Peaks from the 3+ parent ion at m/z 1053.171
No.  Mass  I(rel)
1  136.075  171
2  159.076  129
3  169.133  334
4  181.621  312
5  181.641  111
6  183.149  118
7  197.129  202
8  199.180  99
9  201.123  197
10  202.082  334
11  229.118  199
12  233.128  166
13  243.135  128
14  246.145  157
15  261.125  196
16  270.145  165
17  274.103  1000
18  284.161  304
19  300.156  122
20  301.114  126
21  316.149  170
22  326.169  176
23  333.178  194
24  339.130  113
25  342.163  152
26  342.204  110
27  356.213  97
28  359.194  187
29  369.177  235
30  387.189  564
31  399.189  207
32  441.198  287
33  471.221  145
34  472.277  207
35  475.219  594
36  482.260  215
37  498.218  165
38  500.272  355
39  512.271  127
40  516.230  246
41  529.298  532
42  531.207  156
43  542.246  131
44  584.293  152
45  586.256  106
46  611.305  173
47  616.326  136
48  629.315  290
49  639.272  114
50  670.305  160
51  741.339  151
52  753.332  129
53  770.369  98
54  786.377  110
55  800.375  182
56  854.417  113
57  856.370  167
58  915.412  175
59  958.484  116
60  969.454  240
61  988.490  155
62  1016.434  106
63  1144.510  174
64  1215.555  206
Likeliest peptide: SADLLEPYVDPIDDTQALDQGIGDSPVSNL
Estimated probability: 90%
Mods: none
Theoretical neutral mass: 3156.4986 Da
Bond coverage: 11 of 29
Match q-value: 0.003
Observed mass: 3156.491 Da
Peaks accounted for: b(3) = 274.10 | internal PYVD = 475.22 | b(4) = 387.19 | y(5) = 529.30 | b(5) = 500.27 | internal SPV = 284.16 | b(6) = 629.32 | internal DPID = 441.20 | b(4)-H2O = 369.18 | b(5)-H2O = 482.26 | internal DSPV = 399.19 | a(5) = 472.28 | y(2)-NH3 = 229.12 | y(3) = 333.18 | a(4) = 359.19 | internal DPI = 326.17 | b(6)-H2O = 611.31 | imm. Y = 136.08 | y(3)-NH3 = 316.15 | internal PIDDTQ = 670.31 | y(2) = 246.15 | b(9) = 988.49 | y(6) = 616.33 | internal PIDDT = 542.25 | b(2) = 159.08 | y(5)-NH3 = 512.27 | internal DQG = 301.11 | internal ADL = 300.16 | y(10) = 958.48 | internal DLL = 342.20 | y(8)-H2O = 770.37

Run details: The sample originates from Arabidopsis thaliana. Recorded for this sample: genotype: DCS2 overexpression (YFP tag); treatment: immunoprecipitation bait DCS2 (YFP tag). Protein digestion was performed with trypsin. Fragmentation was carried out by HCD, with Orbitrap Fusion as the instrument.